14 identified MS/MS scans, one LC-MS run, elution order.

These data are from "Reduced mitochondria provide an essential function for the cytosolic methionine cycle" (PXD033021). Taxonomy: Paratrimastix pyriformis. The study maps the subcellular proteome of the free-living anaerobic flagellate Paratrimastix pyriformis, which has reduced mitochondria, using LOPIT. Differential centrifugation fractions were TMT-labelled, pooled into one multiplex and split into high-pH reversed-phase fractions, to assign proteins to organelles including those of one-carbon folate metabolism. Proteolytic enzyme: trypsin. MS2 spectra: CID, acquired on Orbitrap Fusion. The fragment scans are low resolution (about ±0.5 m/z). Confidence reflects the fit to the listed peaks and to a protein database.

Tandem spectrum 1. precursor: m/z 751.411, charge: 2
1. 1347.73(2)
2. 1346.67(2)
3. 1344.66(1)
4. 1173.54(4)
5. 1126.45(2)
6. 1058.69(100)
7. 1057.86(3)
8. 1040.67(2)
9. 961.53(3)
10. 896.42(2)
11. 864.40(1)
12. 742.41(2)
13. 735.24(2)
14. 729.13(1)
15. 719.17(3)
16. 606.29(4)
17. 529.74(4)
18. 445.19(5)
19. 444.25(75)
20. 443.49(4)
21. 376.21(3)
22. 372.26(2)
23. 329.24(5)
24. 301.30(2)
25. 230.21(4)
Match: [TMT6plex]-VDPPQ[Deamidated]ETEK[TMT6plex]
Match confidence: 0.98
Other contenders: nothing close
Identified fragments: 301.30 a1, 329.24 b1, 376.21 y1, 444.25 b2, 445.19 b2 iso1, 529.74 y7++, 606.29 y3, 735.24 y4, 864.40 y5, 896.42 b6, 961.53 y6, 1058.69 y7, 1126.45 b8, 1173.54 y8

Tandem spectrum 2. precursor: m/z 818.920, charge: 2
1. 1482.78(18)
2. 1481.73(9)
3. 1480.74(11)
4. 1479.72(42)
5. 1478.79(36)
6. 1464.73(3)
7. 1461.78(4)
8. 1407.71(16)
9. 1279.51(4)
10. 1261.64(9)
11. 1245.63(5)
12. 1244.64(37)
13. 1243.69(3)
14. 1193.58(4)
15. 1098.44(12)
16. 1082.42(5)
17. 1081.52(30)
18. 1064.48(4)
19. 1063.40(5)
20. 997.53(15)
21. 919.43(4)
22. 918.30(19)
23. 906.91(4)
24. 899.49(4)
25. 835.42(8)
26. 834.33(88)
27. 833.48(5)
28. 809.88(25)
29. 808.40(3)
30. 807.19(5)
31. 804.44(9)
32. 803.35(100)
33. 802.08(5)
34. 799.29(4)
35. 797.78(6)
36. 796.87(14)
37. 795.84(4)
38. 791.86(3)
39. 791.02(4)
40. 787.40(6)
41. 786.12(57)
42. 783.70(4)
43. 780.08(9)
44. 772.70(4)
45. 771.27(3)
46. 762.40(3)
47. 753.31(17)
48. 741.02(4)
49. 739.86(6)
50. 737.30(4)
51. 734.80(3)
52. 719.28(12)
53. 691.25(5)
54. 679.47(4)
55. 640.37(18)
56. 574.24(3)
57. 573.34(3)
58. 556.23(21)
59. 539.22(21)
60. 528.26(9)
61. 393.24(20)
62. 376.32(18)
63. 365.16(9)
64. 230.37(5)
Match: [TMT6plex]-YYYDYTYK[TMT6plex]
Match confidence: 0.99
Other contenders: nothing close
Identified fragments: 365.16 a1, 376.32 y1, 393.24 b1, 528.26 a2, 539.22 y2, 556.23 b2, 640.37 y3, 691.25 a3, 719.28 b3, 803.35 y4, 804.44 y4 iso1, 809.88 parent-H2O++, 834.33 b4, 835.42 b4 iso1, 918.30 y5, 919.43 y5 iso1, 997.53 b5, 1063.40 y6-H2O, 1081.52 y6, 1082.42 y6 iso1, 1098.44 b6, 1244.64 y7, 1245.63 y7 iso1, 1261.64 b7

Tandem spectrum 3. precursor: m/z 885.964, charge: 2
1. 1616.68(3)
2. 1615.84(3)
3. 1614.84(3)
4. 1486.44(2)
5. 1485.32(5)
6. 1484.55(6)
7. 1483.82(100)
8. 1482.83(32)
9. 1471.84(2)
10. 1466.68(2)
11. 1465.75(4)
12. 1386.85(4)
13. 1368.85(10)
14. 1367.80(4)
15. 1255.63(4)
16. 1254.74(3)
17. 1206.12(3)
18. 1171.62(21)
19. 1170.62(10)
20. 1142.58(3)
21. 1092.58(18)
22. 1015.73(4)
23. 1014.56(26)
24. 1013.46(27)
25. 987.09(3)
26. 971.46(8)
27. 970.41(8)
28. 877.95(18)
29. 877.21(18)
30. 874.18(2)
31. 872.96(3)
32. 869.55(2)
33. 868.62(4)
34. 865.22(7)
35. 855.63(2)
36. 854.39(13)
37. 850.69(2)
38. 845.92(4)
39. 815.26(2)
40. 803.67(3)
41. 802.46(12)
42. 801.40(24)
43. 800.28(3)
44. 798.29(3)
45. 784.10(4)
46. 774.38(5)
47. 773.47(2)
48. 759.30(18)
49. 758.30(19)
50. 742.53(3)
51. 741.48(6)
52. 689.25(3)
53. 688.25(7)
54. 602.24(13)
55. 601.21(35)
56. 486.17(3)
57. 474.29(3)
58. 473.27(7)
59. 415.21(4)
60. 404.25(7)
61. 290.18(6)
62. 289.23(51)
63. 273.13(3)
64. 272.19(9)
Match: [TMT6plex]-ANADSLPDQLLN[Deamidated]NR
Match confidence: 0.95
Other contenders: nothing close
Identified fragments: 272.19 y2-NH3, 289.23 y2, 404.25 y3, 415.21 b2, 486.17 b3, 601.21 b4, 602.24 b4 iso1, 688.25 b5, 689.25 b5 iso1, 741.48 y6-NH3, 742.53 y6-NH3 iso1, 758.30 y6, 773.47 a6, 801.40 b6, 802.46 b6 iso1, 877.21 parent-H2O++, 877.95 parent-NH3++, 970.41 y8, 1013.46 b8, 1170.62 y10, 1254.74 b10, 1367.80 b11, 1465.75 b12-NH3, 1466.68 b12-NH3 iso1, 1482.83 b12

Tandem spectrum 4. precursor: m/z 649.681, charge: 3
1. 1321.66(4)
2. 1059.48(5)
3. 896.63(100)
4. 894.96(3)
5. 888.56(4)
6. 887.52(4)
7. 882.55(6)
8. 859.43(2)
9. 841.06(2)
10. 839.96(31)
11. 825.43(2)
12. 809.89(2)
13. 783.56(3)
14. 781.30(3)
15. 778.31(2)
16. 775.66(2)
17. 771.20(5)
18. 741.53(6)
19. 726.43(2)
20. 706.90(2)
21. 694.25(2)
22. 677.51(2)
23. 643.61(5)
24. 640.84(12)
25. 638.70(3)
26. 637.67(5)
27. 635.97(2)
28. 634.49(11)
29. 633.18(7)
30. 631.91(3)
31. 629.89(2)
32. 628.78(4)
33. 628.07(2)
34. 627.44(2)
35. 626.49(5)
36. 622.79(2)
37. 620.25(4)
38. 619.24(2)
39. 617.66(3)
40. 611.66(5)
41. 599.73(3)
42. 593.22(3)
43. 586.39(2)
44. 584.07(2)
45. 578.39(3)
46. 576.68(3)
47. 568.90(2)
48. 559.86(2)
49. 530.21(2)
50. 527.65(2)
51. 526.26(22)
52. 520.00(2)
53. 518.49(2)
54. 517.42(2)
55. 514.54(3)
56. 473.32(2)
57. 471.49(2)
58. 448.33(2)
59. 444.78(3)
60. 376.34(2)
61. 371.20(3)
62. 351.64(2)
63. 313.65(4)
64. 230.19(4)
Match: [TMT6plex]-VTYTSDYFDK[TMT6plex]LH
Match confidence: 0.99
Other contenders: nothing close
Identified fragments: 444.78 y5++, 526.26 y6++, 584.07 y7++, 626.49 y3, 741.53 y4, 839.96 b10++, 888.56 y5, 896.63 b11++, 1059.48 b7, 1321.66 b9

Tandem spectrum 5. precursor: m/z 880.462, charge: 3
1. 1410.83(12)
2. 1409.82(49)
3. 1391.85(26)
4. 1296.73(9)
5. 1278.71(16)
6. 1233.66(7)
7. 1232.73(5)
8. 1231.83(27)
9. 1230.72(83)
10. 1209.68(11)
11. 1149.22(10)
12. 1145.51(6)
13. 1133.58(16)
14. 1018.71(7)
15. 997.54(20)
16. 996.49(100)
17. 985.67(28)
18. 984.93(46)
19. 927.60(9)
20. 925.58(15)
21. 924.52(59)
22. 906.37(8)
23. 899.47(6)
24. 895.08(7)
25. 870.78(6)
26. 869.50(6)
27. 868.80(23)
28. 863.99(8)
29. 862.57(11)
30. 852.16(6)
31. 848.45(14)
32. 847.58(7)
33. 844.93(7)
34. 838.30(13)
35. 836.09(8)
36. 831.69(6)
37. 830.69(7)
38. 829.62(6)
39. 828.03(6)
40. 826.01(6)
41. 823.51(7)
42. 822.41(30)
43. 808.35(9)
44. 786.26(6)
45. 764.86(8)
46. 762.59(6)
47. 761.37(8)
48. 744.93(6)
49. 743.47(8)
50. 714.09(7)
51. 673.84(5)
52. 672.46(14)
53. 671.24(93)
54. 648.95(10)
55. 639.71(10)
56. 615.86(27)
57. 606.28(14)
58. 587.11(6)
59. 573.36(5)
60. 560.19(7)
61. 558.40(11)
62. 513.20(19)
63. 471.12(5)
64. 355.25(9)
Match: [TMT6plex]-LTETSYPGMSIPHPLDPTAVGAR
Match confidence: 0.99
Other contenders: nothing close
Identified fragments: 558.40 y11-H2O++, 573.36 b3, 615.86 y12++, 648.95 b10++, 671.24 y7, 743.47 b5-H2O, 744.93 b12-H2O++, 761.37 b5, 786.26 y8, 822.41 b13++, 899.47 y9, 906.37 b6-H2O, 924.52 b6, 925.58 b6 iso1, 927.60 b15++, 984.93 b16++, 996.49 y10, 997.54 y10 iso1, 1133.58 y11, 1149.22 y22++, 1209.68 b9, 1230.72 y12, 1231.83 y12 iso1, 1278.71 b10-H2O, 1296.73 b10, 1409.82 b11, 1410.83 b11 iso1

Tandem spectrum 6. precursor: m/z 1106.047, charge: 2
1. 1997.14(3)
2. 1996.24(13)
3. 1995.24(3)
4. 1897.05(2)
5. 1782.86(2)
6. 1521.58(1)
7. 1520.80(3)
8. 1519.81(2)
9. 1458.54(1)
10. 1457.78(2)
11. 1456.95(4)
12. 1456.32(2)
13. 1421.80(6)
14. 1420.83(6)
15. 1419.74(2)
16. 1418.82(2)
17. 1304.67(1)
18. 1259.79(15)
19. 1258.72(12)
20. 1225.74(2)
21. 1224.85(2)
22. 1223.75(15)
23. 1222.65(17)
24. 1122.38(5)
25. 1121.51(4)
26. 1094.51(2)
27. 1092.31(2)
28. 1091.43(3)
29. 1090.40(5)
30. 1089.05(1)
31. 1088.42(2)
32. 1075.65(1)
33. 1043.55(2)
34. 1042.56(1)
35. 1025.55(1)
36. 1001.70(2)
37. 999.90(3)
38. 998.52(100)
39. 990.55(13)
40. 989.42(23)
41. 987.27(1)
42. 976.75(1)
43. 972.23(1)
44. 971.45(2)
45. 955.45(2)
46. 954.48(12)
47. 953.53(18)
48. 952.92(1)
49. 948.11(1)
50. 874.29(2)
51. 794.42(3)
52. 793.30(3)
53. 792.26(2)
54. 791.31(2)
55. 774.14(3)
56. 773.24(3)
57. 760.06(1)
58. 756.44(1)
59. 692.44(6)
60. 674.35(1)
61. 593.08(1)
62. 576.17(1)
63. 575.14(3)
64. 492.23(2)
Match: [TMT6plex]-DFTVTC[Carbamidomethyl]PATPTPTYNVPT
Match confidence: 0.99
Other contenders: nothing close
Identified fragments: 692.44 b4, 791.31 y7, 793.30 b5, 953.53 b6, 954.48 b6 iso1, 971.45 y9-H2O, 989.42 y9, 990.55 y9 iso1, 1090.40 y10, 1091.43 y10 iso1, 1121.51 b8, 1222.65 b9, 1223.75 b9 iso1, 1258.72 y12, 1418.82 y13, 1419.74 y13 iso1, 1420.83 b11, 1421.80 b11 iso1, 1519.81 y14, 1520.80 y14 iso1, 1995.24 b16

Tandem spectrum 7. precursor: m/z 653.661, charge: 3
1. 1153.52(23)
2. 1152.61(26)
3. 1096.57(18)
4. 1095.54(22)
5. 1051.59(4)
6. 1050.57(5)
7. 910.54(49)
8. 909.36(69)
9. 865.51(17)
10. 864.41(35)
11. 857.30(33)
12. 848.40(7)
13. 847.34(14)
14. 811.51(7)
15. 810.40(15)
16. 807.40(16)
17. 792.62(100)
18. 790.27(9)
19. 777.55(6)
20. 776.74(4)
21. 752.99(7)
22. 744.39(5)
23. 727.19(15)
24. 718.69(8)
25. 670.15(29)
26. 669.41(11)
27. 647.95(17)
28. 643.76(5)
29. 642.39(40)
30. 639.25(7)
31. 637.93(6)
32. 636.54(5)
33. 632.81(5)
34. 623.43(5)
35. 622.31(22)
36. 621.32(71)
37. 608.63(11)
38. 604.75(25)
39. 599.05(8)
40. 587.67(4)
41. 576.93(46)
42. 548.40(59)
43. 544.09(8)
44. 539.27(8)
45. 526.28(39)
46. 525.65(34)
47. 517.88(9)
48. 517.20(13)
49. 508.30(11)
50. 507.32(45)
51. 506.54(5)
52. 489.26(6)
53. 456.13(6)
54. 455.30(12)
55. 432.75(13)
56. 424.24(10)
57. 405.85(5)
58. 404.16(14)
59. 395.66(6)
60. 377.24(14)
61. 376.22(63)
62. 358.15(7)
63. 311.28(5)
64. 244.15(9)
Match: [TMT6plex]-YMN[Deamidated]GGGVWGWNMK[TMT6plex]
Match confidence: 0.95
Other contenders: nothing close
Identified fragments: 311.28 y3++, 358.15 y1-H2O, 376.22 y1, 377.24 y1 iso1, 404.16 y4++, 405.85 b6++, 432.75 y5++, 455.30 b7++, 489.26 y2-H2O, 507.32 y2, 508.30 y2 iso1, 525.65 y6++, 539.27 b8-H2O++, 548.40 b8++, 576.93 b9++, 621.32 y3, 622.31 y3 iso1, 632.81 y9++, 639.25 b3, 647.95 parent-H2O+++, 670.15 b10++, 718.69 y11++, 727.19 b11++, 792.62 b12++, 807.40 y4, 810.40 b6, 811.51 b6 iso1, 847.34 y5-NH3, 848.40 y5-NH3 iso1, 864.41 y5, 865.51 y5 iso1, 909.36 b7, 910.54 b7 iso1, 1050.57 y6, 1051.59 y6 iso1, 1095.54 b8, 1096.57 b8 iso1, 1152.61 b9, 1153.52 b9 iso1

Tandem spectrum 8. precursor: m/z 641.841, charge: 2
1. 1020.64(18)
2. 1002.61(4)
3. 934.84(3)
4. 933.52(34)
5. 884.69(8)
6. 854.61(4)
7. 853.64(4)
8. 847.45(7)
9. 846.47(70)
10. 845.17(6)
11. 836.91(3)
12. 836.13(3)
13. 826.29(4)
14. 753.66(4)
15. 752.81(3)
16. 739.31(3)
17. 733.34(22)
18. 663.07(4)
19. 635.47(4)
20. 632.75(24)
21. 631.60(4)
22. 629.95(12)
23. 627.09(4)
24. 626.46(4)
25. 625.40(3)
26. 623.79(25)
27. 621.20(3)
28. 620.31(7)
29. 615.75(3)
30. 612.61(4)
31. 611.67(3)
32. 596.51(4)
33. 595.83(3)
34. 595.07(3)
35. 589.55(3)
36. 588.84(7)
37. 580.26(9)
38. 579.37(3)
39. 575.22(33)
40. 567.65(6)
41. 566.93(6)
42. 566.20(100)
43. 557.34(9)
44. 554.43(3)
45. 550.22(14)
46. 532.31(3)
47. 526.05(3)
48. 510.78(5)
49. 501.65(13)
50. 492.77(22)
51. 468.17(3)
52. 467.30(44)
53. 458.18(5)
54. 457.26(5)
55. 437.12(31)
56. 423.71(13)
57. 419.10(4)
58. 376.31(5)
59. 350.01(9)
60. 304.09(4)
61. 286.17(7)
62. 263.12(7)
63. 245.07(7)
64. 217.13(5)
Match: [TMT6plex]-LNYLLSSED
Match confidence: 0.99
Other contenders: nothing close
Identified fragments: 245.07 y2-H2O, 263.12 y2, 350.01 y3, 419.10 y4-H2O, 437.12 y4, 457.26 b2, 550.22 y5, 620.31 b3, 621.20 b3 iso1, 632.75 parent-H2O++, 733.34 b4, 826.29 y7, 846.47 b5, 847.45 b5 iso1, 933.52 b6, 1002.61 b7-H2O, 1020.64 b7

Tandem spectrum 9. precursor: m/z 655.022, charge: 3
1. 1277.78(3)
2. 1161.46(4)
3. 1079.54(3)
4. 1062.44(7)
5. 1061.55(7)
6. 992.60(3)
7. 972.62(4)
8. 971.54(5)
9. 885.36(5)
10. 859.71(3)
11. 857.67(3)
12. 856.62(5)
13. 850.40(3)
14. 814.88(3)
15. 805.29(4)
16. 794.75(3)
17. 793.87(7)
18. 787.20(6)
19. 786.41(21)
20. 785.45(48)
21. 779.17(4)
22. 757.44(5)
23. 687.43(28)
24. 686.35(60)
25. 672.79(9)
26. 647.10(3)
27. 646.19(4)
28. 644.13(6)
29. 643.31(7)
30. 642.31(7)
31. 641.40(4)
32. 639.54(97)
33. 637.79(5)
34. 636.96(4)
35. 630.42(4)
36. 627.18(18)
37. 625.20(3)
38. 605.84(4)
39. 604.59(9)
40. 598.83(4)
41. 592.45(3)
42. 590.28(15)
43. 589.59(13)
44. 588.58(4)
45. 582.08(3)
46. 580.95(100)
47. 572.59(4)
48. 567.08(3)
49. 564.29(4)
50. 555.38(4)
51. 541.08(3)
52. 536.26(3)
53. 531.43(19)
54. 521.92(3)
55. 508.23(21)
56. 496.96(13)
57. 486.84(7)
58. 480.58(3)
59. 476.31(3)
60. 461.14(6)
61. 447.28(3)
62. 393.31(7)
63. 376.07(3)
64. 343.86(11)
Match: YALC[Carbamidomethyl]SALAAASVVPLVMAR
Match confidence: 0.99
Other contenders: nothing close
Identified fragments: 343.86 y6++, 476.31 y4, 496.96 b10++, 508.23 b4, 521.92 y10++, 531.43 b11-H2O++, 580.95 b12-H2O++, 590.28 b12++, 639.54 b13++, 686.35 y6, 687.43 y6 iso1, 785.45 y7, 786.41 y7 iso1, 850.40 b8, 971.54 y9, 992.60 b10, 1061.55 b11-H2O, 1079.54 b11, 1277.78 b13

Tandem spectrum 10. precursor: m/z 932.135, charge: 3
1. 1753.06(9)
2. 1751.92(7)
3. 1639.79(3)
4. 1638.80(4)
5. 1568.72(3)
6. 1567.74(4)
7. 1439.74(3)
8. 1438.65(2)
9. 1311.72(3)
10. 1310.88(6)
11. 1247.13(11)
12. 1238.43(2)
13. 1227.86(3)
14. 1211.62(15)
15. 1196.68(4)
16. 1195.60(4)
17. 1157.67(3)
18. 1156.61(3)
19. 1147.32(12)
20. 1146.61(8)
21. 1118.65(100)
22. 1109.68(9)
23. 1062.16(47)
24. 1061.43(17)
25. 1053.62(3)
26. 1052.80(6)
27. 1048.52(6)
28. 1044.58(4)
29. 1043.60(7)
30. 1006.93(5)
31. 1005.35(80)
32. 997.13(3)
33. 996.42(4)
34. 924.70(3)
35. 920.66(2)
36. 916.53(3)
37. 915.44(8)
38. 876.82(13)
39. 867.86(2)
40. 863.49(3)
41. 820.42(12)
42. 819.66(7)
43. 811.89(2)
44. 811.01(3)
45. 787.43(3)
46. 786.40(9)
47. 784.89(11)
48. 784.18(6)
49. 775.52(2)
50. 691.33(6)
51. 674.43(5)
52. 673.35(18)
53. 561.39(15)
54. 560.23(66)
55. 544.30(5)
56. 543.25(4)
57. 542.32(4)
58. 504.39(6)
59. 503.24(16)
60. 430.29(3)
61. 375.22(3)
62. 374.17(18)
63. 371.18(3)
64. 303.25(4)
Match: [TMT6plex]-SINFN[Deamidated]GGQFDQEALQELIGEAQR
Match confidence: 0.90
Other contenders: nothing close
Identified fragments: 303.25 y2, 374.17 y3, 375.22 y3 iso1, 430.29 b2, 503.24 y4, 504.39 y4 iso1, 542.32 y5-H2O, 544.30 b3, 560.23 y5, 561.39 y5 iso1, 673.35 y6, 691.33 b4, 775.52 b12-H2O++, 786.40 y7, 787.43 y7 iso1, 811.01 b13-H2O++, 863.49 b6, 876.82 b14++, 915.44 y8, 916.53 y8 iso1, 1005.35 b16++, 1048.52 b8, 1061.43 b17++, 1146.61 b19++, 1156.61 y10, 1157.67 y10 iso1, 1195.60 b9, 1438.65 b11, 1567.74 b12, 1568.72 b12 iso1, 1638.80 b13, 1639.79 b13 iso1, 1751.92 b14, 1753.06 b14 iso1

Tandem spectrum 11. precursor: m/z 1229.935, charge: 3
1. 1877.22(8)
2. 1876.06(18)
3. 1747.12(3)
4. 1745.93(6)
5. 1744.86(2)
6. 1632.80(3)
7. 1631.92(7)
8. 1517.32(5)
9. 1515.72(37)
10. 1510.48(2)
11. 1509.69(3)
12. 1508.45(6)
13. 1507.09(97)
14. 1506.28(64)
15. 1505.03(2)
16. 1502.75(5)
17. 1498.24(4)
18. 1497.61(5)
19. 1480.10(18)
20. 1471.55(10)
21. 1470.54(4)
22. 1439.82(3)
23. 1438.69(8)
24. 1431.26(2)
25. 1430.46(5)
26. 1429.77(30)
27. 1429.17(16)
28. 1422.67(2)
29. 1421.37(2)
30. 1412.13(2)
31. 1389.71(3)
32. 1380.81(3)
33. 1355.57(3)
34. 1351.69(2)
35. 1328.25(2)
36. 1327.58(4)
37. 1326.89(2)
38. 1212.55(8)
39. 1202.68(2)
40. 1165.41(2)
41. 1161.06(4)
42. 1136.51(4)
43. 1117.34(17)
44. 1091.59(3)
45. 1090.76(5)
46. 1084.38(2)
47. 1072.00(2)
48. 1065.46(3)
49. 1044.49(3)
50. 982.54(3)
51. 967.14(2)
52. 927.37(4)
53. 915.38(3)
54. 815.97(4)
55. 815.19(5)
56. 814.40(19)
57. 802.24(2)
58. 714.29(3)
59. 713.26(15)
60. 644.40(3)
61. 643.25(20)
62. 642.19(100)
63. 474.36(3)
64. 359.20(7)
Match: [TMT6plex]-ITDQDIQSC[Carbamidomethyl]VIELM[Oxidation]GSNVSTC[Carbamidomethyl]YITAPADPSR via the M+1 peak
Match confidence: 0.85
Other contenders: none of these (confidence 0.15)
Identified fragments: 359.20 y3, 474.36 y4, 642.19 y6, 643.25 y6 iso1, 713.26 y7, 714.29 y7 iso1, 802.24 b5, 814.40 y8, 915.38 b6, 927.37 y9, 1351.69 y12, 1380.81 b22++, 1389.71 b10, 1438.69 y13, 1439.82 y13 iso1, 1502.75 b11, 1631.92 b12, 1632.80 b12 iso1, 1744.86 b13

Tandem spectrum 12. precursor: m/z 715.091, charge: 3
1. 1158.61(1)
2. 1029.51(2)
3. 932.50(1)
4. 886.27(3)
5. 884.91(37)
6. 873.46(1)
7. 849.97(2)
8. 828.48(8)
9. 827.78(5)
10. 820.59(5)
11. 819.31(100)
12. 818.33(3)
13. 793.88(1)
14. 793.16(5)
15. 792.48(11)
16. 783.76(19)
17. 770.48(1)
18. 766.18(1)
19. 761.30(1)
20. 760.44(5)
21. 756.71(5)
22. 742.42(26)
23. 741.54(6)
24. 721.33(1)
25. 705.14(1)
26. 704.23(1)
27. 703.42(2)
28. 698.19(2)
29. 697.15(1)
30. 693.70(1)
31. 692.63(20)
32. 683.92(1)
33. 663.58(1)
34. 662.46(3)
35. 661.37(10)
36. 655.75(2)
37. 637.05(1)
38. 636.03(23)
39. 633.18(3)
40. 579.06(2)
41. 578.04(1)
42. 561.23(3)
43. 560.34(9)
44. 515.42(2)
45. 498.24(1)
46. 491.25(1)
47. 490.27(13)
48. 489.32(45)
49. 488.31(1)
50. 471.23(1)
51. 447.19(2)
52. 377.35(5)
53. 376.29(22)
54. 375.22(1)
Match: [TMT6plex]-MTDQNPIQILVTAIK[TMT6plex]
Match confidence: 0.99
Other contenders: nothing close
Identified fragments: 376.29 y1, 377.35 y1 iso1, 489.32 y2, 490.27 y2 iso1, 560.34 y3, 561.23 y3 iso1, 636.03 b9++, 661.37 y4, 662.46 y4 iso1, 692.63 b10++, 760.44 y5, 761.30 y5 iso1, 783.76 y12++ or b12-H2O++, 792.48 b12++, 819.31 b5, 884.91 b14++, 1029.51 b7

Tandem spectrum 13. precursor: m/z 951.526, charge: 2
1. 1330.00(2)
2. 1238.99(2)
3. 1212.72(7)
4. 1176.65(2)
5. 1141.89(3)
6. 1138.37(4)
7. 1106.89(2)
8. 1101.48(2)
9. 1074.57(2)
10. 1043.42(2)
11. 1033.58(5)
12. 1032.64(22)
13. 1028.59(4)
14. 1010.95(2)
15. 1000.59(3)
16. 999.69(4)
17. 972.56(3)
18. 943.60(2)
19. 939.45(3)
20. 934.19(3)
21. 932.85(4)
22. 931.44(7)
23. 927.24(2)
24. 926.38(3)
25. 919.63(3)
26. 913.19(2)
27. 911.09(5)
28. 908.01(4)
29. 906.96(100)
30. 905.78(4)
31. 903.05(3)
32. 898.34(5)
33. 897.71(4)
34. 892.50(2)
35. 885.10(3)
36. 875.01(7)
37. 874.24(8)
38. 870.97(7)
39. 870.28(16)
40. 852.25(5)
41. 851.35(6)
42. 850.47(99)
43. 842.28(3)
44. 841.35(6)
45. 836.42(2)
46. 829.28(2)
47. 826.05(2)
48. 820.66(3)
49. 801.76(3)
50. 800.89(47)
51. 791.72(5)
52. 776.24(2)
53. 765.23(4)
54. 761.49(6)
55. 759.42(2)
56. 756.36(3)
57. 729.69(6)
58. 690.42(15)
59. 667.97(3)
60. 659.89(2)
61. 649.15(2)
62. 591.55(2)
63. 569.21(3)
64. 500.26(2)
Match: [TMT6plex]-DVFVALGTPAEEAAVIA
Match confidence: 0.90
Other contenders: nothing close
Identified fragments: 690.42 b4, 761.49 b5, 1028.59 y11, 1032.64 b8, 1033.58 b8 iso1, 1212.72 y13

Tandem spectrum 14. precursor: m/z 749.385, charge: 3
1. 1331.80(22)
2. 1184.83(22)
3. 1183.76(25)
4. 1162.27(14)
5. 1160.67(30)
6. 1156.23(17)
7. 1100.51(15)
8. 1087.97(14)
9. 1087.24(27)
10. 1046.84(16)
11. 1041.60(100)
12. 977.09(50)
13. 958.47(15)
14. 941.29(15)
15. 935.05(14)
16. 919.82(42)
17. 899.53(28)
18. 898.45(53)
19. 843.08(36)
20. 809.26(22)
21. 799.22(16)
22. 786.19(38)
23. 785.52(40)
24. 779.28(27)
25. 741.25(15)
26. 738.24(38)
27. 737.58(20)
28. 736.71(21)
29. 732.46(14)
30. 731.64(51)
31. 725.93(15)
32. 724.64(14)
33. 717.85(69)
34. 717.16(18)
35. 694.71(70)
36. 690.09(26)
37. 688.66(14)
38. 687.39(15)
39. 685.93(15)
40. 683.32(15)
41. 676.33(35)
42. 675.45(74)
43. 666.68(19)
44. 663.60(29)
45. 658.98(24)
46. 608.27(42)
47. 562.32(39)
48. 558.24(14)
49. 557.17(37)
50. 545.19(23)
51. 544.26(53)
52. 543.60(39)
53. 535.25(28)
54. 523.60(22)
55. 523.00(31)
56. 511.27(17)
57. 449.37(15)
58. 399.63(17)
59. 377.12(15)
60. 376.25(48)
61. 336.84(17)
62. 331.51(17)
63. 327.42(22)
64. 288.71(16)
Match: [TMT6plex]-MPVPMIFDPTNVLHMQF
Match confidence: 0.90
Other contenders: nothing close
Identified fragments: 543.60 y9++, 562.32 y4, 675.45 y5, 676.33 y5 iso1, 731.64 y12++, 785.52 b5, 843.08 b13++, 898.45 b6, 899.53 b6 iso1, 977.09 b15++, 1160.67 b8